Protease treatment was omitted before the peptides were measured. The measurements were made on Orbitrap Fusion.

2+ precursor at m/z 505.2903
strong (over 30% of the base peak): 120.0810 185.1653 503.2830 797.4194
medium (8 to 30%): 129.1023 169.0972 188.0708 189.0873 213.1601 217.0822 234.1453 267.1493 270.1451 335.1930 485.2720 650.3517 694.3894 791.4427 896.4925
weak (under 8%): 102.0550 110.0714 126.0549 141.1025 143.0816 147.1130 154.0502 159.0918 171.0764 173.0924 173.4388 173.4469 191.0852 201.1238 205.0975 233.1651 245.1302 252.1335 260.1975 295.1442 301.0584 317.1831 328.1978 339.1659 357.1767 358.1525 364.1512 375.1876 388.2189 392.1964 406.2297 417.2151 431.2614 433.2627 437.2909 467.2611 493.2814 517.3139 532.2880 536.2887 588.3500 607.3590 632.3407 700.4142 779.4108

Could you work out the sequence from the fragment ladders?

The precursor ion (m/z 505.2903, charge 2+) has a neutral mass of 1008.566 Da.

y series | from C-terminus | start H2O + H+ (19.018):
y1 147.1130: +128.0952 = K
y2 234.1453: +87.0323 = S
y3 335.1930: +101.0477 = T
y4 406.2297: +71.0367 = A
y5 503.2830: +97.0533 = P
y6 650.3517: +147.0687 = F
y7 797.4194: +147.0677 = F
y8 896.4925: +99.0731 = V
Delta (MH+ - last y): 113.08 = L/I

matched_peptide = IVFFPATSK; calculated_mass = 1008.564 Da. The mass differences alone cannot distinguish L from I.

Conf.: very high, 99%
Peak identities: imm. F 120.0810 | y1-18 129.1023 | int PA-28 141.1025 | y1 147.1130 | int PA 169.0972 | int TS-18 171.0764 | int AT 173.0924 | a2 185.1653 | int TS 189.0873 | b2 213.1601 | y2 234.1453 | int FP 245.1302 | int PAT-18 252.1335 | int FF-28 267.1493 | int PAT 270.1451 | int FF 295.1442 | y3-18 317.1831 | y3 335.1930 | int PATS 357.1767 | y4-18 388.2189 | int FFP 392.1964 | y4 406.2297 | int FPAT 417.2151 | y5-18 485.2720 | y5 503.2830 | y6-18 632.3407 | y6 650.3517 | y7-18 779.4108 | y7 797.4194 | y8 896.4925